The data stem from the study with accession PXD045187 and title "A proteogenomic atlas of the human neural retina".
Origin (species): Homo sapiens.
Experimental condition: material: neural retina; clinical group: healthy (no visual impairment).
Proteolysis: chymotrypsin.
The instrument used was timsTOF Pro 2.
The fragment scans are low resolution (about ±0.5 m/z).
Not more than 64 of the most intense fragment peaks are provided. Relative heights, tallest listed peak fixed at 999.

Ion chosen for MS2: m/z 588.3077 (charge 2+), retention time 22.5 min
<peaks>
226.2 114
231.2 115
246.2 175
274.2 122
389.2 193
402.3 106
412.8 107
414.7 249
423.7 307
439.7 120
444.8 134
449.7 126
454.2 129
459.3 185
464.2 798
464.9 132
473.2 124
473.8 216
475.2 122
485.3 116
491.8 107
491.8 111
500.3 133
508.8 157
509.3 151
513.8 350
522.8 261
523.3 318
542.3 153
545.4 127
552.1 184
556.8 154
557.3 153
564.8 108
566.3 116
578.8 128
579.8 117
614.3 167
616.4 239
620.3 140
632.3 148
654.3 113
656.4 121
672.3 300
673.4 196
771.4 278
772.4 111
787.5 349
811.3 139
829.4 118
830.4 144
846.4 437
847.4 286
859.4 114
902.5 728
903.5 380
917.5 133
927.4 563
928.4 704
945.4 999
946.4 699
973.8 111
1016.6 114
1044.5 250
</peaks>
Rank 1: C(cam)LDNGAKSVVL, probability 0.99
PTMs: carbamidomethylation on C1
Calculated monoisotopic mass: 1174.6016 Da
Matched intensity: 51%
Backbone bonds with an ion: 8 of 10
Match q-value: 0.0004
From protein: Phosphoglycerate kinase 1 (PGK1, P00558)
Protein positions: 50-60
Taxon: Homo sapiens
Order not fixed by the main ion series: C1-L2, K7-S8
Fragment annotation:
* 231.2 = y2
* 246.2 = a2
* 274.2 = b2
* 389.2 = b3
* 423.7 = b8^2
* 475.2 = a4
* 545.4 = y5
* 614.3 = b6-NH3
* 616.4 = y6
* 656.4 = y7-NH3
* 673.4 = y7
* 787.5 = y8
* 829.4 = b8-NH3
* 846.4 = b8
* 847.4 = b8+i
* 902.5 = y9
* 903.5 = y9+i
* 927.4 = b9-H2O
* 928.4 = b9-NH3
* 945.4 = b9
* 946.4 = b9+i
* 1016.6 = a10
* 1044.5 = b10